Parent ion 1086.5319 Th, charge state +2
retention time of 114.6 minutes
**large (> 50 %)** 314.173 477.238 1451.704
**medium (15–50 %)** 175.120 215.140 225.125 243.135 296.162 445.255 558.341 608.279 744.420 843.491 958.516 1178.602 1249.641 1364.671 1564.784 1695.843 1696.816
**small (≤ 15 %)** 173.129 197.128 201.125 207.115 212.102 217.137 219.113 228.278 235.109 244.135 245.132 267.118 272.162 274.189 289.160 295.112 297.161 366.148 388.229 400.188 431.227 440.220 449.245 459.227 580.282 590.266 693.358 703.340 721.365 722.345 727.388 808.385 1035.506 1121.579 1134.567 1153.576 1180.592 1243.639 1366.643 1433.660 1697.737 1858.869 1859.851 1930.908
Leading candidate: (ac)-SLAYMLSDAGYDVWLGNVR, probability 85%
Protein: Egg-specific protein (693022, Q17219)
Location: 257-275
Measured neutral mass: 2171.049 Da
Order taken from the database: S1-L2
Peaks accounted for:
m/z 175.12: y1
m/z 274.19: y2
m/z 388.23: y3
m/z 445.26: y4
m/z 558.34: y5
m/z 744.42: y6
m/z 843.49: y7
m/z 958.52: y8
m/z 1121.58: y9
m/z 1178.60: y10
m/z 1249.64: y11
m/z 1364.67: y12
m/z 1451.70: y13
m/z 1564.78: y14
m/z 1695.84: y15
m/z 243.14: b2
m/z 314.17: b3
m/z 477.24: b4
m/z 608.28: b5
m/z 721.37: b6
m/z 727.39: y6-17
m/z 225.13: b2-18
m/z 296.16: b3-18
m/z 459.23: b4-18
m/z 590.27: b5-18
m/z 215.14: a2
m/z 449.25: a4
m/z 580.28: a5
m/z 173.13: int. LS-28
m/z 201.13: int. LS
m/z 207.12: int. AY-28
m/z 217.14: int. ML-28
m/z 235.11: int. AY
m/z 245.13: int. ML
m/z 267.12: int. YM-28
m/z 295.11: int. YM
m/z 366.15: int. AYM

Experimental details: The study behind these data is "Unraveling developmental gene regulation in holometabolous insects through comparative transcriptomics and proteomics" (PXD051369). The sample comes from Bombyx mori. Experimental condition: material: whole animal; time: egg, freshly laid (white); stage: egg. Protein cleavage by trypsin. Recorded with HCD fragmentation (instrument: Orbitrap Exploris 480).